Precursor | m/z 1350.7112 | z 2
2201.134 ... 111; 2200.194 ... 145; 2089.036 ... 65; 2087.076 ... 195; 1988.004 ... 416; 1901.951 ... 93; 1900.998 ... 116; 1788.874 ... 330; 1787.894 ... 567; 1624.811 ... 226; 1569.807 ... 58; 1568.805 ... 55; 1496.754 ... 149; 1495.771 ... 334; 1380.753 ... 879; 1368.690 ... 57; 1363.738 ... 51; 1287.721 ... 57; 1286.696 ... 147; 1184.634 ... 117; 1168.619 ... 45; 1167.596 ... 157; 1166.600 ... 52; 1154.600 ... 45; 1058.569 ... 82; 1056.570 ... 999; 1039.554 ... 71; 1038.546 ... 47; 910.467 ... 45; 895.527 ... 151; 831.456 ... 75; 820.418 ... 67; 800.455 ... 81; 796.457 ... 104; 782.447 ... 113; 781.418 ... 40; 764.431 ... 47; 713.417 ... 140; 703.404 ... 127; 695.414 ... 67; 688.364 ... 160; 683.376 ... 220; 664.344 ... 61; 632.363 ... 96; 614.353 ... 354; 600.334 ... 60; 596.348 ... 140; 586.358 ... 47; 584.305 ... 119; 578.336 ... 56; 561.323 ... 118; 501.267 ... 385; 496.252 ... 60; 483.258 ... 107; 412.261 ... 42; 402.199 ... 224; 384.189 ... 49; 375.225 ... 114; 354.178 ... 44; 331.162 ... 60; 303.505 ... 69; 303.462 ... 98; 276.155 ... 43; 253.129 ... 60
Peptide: TTQAVIVSIYEDPVQPQQAASVVEK, probability 0.99
Molecular formula: C119H194N30O41 | Theoretical neutral mass: 2699.4018 Da | Bonds covered: 18 of 24 | Protein: Profilin (chic, P25843) | Organism: Drosophila melanogaster | Precursor neutral mass: 2699.408 Da
Peak assignments:
2201.134 ... 111 "?"; 2200.194 ... 145 "?"; 2089.036 ... 65 "?"; 2087.076 ... 195 "y(19)"; 1988.004 ... 416 "y(18)"; 1901.951 ... 93 "?"; 1900.998 ... 116 "y(17)"; 1788.874 ... 330 "?"; 1787.894 ... 567 "y(16)"; 1624.811 ... 226 "y(15)"; 1569.807 ... 58 "?"; 1568.805 ... 55 "?"; 1496.754 ... 149 "?"; 1495.771 ... 334 "y(14)"; 1380.753 ... 879 "y(13)"; 1368.690 ... 57 "?"; 1363.738 ... 51 "y(13)-NH3"; 1287.721 ... 57 "?"; 1286.696 ... 147 "?"; 1184.634 ... 117 "y(11)"; 1168.619 ... 45 "?"; 1167.596 ... 157 "y(11)-NH3"; 1166.600 ... 52 "y(11)-H2O"; 1154.600 ... 45 "?"; 1058.569 ... 82 "?"; 1056.570 ... 999 "y(10)"; 1039.554 ... 71 "y(10)-NH3"; 1038.546 ... 47 "y(10)-H2O"; 910.467 ... 45 "?"; 895.527 ... 151 "b(9)-H2O"; 831.456 ... 75 "y(8)"; 820.418 ... 67 "?"; 800.455 ... 81 "b(8)"; 796.457 ... 104 "?"; 782.447 ... 113 "b(8)-H2O"; 781.418 ... 40 "?"; 764.431 ... 47 "?"; 713.417 ... 140 "b(7)"; 703.404 ... 127 "y(7)"; 695.414 ... 67 "b(7)-H2O"; 688.364 ... 160 "?"; 683.376 ... 220 "?"; 664.344 ... 61 "?"; 632.363 ... 96 "y(6)"; 614.353 ... 354 "b(6)"; 600.334 ... 60 "?"; 596.348 ... 140 "b(6)-H2O"; 586.358 ... 47 "a(6)"; 584.305 ... 119 "?"; 578.336 ... 56 "?"; 561.323 ... 118 "y(5)"; 501.267 ... 385 "b(5)"; 496.252 ... 60 "PQQAA internal"; 483.258 ... 107 "b(5)-H2O"; 412.261 ... 42 "?"; 402.199 ... 224 "b(4)"; 384.189 ... 49 "b(4)-H2O"; 375.225 ... 114 "y(3)"; 354.178 ... 44 "QPQ internal"; 331.162 ... 60 "b(3)"; 303.505 ... 69 "?"; 303.462 ... 98 "?"; 276.155 ... 43 "y(2)"; 253.129 ... 60 "?"

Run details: Sample species: Drosophila melanogaster. Sample conditions: material: cultured cells; medium: Schneider's Drosophila medium; time: 48 h. Proteolysis was carried out with trypsin. Instrument = Q Exactive HF; fragmentation = HCD.